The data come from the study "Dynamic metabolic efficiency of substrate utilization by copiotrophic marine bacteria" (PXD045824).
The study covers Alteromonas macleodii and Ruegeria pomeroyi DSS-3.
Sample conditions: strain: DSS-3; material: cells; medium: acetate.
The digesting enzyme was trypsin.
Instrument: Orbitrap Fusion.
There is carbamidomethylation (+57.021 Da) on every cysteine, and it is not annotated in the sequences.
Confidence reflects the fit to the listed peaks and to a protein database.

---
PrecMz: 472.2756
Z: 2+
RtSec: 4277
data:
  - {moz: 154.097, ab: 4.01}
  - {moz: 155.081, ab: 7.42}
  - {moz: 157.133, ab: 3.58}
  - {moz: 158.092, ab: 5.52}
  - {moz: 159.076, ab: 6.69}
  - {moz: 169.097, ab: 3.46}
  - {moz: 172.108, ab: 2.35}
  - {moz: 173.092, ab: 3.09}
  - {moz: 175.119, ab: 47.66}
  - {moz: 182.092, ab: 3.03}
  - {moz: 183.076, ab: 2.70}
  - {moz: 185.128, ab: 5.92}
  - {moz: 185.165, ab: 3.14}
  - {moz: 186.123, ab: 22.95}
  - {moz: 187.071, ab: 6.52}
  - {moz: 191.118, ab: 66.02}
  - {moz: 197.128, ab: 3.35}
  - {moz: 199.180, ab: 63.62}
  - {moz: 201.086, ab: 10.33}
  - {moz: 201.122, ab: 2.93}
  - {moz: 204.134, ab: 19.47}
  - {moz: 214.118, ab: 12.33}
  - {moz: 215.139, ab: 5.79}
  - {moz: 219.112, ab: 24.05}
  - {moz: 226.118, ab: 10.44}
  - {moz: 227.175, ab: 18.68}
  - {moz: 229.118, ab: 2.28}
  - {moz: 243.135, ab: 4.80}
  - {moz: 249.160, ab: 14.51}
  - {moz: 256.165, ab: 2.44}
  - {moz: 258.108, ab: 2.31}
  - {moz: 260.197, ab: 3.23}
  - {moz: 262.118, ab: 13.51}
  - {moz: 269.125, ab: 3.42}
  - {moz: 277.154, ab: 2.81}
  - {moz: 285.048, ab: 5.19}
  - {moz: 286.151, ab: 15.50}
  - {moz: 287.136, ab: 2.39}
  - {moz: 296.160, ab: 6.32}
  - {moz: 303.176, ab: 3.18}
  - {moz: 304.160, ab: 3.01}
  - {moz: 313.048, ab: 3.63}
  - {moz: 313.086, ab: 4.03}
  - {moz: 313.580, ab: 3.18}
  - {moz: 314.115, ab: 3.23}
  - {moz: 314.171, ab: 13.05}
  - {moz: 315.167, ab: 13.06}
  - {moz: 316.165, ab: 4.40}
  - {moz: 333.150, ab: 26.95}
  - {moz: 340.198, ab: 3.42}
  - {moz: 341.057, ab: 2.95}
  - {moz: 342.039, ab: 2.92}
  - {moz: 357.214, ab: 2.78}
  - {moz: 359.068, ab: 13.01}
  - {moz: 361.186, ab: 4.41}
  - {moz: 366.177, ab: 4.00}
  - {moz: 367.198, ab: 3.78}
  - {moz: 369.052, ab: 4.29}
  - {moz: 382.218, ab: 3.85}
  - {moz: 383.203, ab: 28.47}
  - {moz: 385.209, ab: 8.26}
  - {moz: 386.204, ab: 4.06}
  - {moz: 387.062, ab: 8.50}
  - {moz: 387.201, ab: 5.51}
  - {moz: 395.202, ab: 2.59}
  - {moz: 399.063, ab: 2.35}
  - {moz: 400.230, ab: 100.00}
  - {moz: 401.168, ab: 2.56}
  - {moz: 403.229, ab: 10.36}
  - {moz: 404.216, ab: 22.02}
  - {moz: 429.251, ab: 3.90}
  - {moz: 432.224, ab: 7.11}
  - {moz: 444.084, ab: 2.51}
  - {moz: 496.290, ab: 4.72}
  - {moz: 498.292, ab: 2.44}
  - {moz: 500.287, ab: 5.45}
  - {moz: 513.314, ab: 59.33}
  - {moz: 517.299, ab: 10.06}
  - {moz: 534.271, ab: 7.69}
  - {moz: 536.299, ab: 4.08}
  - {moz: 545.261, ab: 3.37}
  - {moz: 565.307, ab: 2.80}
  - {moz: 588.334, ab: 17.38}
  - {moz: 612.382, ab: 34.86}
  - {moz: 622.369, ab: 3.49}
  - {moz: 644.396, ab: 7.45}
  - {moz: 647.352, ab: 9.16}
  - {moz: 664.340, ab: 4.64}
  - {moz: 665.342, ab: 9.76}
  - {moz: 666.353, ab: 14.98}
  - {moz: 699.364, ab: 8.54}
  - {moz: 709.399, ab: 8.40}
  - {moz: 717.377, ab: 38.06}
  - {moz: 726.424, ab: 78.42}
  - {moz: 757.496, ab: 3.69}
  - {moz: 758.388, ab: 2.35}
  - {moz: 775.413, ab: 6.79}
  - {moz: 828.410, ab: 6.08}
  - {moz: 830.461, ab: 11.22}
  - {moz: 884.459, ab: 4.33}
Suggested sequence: LLEALAEGK
Confidence: secure
Not ruled out: -
PTMs: none
Chemical formula: C42H74N10O14
Calculated monoisotopic mass: 942.5386 Da
Bond coverage: 6 of 8
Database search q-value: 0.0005
From protein: Ribosomal RNA small subunit methyltransferase I (rsmI, Q5LWE3)
Protein's organism: Ruegeria pomeroyi
Residues whose order the peaks leave open: A6-E7, G8-K9
Ion assignments: a2 = 199.180; y7 = 717.377; y2-H2O = 186.123; y4 = 404.216; y2 = 204.134; b2 = 227.175; y6 = 588.334; y3-H2O = 315.167; y8 = 830.461; y5 = 517.299; y7-H2O = 699.364; y4-H2O = 386.204
Likely also present: AFNVIPQR (2+, m/z 472.77): y1 = 175.119; b2 = 219.112; y2 = 303.176; y3 = 400.230; b4 = 432.224; y4 = 513.314; y5 = 612.382; y6 = 726.424